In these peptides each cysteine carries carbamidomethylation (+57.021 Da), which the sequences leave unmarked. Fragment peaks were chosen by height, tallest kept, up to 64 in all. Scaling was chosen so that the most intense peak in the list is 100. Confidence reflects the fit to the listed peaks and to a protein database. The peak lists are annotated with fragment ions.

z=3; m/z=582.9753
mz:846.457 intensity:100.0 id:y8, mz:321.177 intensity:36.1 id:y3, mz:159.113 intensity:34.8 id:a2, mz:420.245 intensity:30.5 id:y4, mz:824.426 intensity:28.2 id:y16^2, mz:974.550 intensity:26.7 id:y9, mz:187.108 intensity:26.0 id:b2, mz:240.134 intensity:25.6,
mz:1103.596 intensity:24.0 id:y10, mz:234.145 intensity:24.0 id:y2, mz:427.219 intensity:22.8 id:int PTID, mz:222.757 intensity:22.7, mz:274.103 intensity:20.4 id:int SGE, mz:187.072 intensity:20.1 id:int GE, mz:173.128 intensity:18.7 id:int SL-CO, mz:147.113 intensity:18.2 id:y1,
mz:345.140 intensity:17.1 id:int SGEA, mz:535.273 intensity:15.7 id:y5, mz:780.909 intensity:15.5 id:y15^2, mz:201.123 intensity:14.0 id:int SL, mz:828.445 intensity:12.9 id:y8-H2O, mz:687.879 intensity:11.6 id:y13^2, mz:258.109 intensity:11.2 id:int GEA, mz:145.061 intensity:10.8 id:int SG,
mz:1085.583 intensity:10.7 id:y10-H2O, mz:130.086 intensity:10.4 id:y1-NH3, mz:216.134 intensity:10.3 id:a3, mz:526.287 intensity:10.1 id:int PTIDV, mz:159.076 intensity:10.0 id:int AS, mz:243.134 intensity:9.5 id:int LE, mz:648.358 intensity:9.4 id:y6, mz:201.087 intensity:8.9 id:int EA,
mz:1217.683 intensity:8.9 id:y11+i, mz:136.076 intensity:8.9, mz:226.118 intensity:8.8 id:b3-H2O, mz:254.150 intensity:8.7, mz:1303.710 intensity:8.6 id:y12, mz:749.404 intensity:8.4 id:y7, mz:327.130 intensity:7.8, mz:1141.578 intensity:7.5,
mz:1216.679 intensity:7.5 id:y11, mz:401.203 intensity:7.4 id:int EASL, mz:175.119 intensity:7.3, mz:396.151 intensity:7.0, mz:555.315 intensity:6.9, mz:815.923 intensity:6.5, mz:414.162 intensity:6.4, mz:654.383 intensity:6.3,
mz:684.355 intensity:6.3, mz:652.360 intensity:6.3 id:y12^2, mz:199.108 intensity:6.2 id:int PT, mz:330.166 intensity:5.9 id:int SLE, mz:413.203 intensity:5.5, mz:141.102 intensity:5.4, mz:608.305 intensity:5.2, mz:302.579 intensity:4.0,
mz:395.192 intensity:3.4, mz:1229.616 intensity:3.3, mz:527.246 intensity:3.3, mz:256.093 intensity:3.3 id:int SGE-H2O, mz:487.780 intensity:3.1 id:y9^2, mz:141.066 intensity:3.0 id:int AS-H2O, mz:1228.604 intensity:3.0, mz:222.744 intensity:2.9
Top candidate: VSGEASLEKPTIDVSSK
Chance of being right: 99%
Intensity explained: 81%; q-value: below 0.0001; From protein: UDP-glucuronate decarboxylase (KK1_026348, A0A151SAJ3); Location: 310-326; Species: Cajanus cajan; Neutral mass: 1745.904 Da; Order taken from the database: G3-E4

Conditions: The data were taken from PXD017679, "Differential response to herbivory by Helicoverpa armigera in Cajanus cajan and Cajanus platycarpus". Sample origin: Cajanus cajan. Experimental condition: material: leaf. The proteins underwent trypsin digestion. The mass spectrometer used for acquisition was Q Exactive HF.